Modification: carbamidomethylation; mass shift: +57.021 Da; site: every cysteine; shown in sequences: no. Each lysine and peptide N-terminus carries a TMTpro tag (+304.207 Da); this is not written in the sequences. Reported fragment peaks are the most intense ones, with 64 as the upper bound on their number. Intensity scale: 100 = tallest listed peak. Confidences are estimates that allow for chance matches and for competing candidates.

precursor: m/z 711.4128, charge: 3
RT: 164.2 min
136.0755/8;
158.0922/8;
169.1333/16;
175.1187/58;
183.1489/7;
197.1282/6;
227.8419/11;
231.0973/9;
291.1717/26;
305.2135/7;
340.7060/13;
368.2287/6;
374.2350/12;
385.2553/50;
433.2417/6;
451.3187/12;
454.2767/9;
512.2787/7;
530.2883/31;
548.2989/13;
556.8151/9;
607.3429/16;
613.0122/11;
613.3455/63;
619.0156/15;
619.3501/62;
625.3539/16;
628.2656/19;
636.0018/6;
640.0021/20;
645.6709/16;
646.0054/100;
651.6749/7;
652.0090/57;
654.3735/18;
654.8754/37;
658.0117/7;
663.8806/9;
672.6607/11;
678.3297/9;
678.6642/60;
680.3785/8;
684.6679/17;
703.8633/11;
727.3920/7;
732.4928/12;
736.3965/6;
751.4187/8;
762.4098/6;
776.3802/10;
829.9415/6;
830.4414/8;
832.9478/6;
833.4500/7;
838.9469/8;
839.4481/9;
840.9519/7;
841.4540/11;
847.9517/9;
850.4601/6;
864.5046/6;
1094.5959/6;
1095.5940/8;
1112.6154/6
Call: VNM(ox)VTASYITPALK
Assignment confidence: possible, 55%
Alternatives: another sequence or form - possible, 45%
Neutral mass: 2131.217 Da
Labelled peaks:
| m/z | ion |
|---|---|
| 732.4928 | y4+ |
| 451.3187 | y1+ |
| 136.0755 | Imm-Y |
| 305.2135 | tag ion |

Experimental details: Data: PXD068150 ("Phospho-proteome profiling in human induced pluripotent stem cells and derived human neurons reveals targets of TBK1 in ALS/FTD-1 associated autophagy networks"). The sample was prepared from Homo sapiens. The peptides come from proteins digested with trypsin. The data were collected using HCD fragmentation.